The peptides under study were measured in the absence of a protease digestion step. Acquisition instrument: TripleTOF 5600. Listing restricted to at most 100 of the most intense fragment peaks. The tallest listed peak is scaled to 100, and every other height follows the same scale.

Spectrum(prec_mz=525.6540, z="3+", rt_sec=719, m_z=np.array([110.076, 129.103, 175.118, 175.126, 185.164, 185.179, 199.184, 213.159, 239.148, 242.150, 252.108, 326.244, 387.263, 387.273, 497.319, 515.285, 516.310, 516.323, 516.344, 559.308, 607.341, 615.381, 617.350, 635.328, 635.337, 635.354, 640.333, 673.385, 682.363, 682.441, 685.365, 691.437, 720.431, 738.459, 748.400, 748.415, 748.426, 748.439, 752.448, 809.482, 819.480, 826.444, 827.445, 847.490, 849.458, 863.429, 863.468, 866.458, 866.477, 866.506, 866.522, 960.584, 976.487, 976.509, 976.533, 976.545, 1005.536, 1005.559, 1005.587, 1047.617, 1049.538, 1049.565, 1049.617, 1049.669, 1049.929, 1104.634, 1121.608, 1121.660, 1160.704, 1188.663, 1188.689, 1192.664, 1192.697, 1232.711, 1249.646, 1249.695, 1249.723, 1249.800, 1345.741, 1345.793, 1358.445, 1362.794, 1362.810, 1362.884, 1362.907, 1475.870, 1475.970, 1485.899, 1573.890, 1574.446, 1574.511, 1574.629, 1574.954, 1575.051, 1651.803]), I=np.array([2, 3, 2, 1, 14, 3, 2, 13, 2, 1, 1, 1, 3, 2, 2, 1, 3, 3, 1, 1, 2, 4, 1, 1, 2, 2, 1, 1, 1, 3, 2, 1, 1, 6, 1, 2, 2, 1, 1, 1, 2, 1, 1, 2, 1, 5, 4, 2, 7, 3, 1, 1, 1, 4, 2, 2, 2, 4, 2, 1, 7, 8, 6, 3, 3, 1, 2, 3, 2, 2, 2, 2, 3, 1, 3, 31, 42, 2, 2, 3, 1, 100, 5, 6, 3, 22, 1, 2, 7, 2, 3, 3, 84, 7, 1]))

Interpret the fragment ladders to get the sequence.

The precursor m/z of 525.6540 at charge 3+ translates to a neutral mass of 1573.940 Da.

y series, read from the C-terminus, beginning at water plus a proton (19.018):
y1 175.118: +156.100 = R
y3 387.273: +212.155 = a gap that may be L/I + V (this step gives no order)
y4 516.310: +129.037 = E
y5 615.381: +99.071 = V
y6 752.448: +137.067 = H
y(n) 866.477: +114.029 = tentatively N, or G + G
y(n) 1121.660: +255.183 = a gap that may be R + V (this step gives no order)
y(n) 1192.697: +71.037 = A
y(n) 1249.723: +57.026 = G
y(n) 1362.794: +113.071 = L/I
y(n) 1475.870: +113.076 = L/I
Gap between the last y ion and the whole peptide (MH+): 99.08 = V

b ladder as read from the N-terminus, with a proton (1.007) as the base:
b2 213.159: +212.152 = a gap that may be L/I + V (this step gives no order)
b3 326.244: +113.085 = L/I
b(n) 960.584: +634.340 = residues left unassigned
b(n) 1188.689: +228.105 = a gap that may be D + L/I, or E + V, or M + P, or N + N (this step gives no order)
MH+ minus water minus the last b ion: 368.25 = residues left unassigned

These singly charged ions give only part of the sequence: VLLGA[255.183][114.029]HVE[212.155]R. Leu and Ile weigh the same, so both are written L.

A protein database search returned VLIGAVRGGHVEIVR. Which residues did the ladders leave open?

255.183 = VR (calculated 255.170)
114.029 = GG (calculated 114.043)
212.155 = IV (calculated 212.152)
Its calculated mass is 1573.942 Da, and the precursor gives 1573.940.

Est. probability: 99%
Annotation: y1+ (175.118), y3+ (387.273), y4+ (516.310), y5+ (615.381), y6+ (752.448), y8+ (866.477), y10+ (1121.660), y11+ (1192.697), y12+ (1249.723), y13+ (1362.794), y14+ (1475.870), b2+ (213.159), b3+ (326.244), b10+ (960.584), b12+ (1188.689), y8-NH3+ (849.458), y9-NH3+ (1005.559), y10-NH3+ (1104.634), y13-NH3+ (1345.793), y13-NH3++ (673.385), a2+ (185.164), parent+ (1574.954), int. IGA (242.150), int. GGH (252.108)